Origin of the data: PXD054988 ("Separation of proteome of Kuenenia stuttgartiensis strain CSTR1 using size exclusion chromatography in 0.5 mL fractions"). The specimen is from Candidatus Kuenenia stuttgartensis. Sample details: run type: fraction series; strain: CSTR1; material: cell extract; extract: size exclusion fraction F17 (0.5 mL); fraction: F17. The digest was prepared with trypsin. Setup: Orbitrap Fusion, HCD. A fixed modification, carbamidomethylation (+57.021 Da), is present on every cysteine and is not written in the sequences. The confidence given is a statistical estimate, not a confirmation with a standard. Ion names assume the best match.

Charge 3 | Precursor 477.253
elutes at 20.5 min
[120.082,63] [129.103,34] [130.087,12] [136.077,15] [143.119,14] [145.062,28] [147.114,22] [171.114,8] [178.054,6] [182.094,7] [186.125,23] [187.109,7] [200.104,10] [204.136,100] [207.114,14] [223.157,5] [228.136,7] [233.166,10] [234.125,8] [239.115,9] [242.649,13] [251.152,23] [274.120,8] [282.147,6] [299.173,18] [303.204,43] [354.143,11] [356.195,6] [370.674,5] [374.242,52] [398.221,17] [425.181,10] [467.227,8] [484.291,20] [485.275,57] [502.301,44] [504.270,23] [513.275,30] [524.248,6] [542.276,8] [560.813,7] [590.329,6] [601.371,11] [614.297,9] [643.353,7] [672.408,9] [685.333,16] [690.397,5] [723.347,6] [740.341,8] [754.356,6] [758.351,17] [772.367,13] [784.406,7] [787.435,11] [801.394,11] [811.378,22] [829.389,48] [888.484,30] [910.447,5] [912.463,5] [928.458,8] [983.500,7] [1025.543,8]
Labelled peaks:
147.114: y1
204.136: y2
303.204: y3
374.242: y4
502.301: y5
601.371: y6
672.408: y7
787.435: y8
888.484: y9
1025.543: y10
513.275: y10^2
643.353: y12^2
145.062: b2
542.276: b5
758.351: b7
829.389: b8
928.458: b9
129.103: y1-H2O
130.087: y1-NH3
186.125: y2-H2O
187.109: y2-NH3
485.275: y5-NH3
504.270: y10-H2O^2
560.813: y11-H2O^2
274.120: b3-H2O
740.341: b7-H2O
370.674: b7-H2O^2
811.378: b8-H2O
910.447: b9-H2O
801.394: a8
143.119: int(AV-CO)
171.114: int(AV)
200.104: int(QA)
223.157: int(LH-CO)
228.136: int(VQ)
239.115: int(HT)
251.152: int(LH)
299.173: int(AVQ)
354.143: int(HTD)
356.195: int(QAVG)
398.221: int(FLH)
425.181: int(HTDA)
467.227: int(LHTD)
120.082: immonium F
Proposed peptide: GSFLHTDAVQAVGK
Match confidence: confident
Modified residues: none
Chemical formula: C63H100N18O20
Monoisotopic mass: 1428.7361 Da
Matched intensity: 83%
Bonds covered: 11 of 13
Protein: Cysteine desulfurase (nifS, Q1Q2D8)
Organism: Kuenenia stuttgartiensis
Observed mass: 1428.737 Da
Order not fixed by the main ion series: G1-S2, F3-L4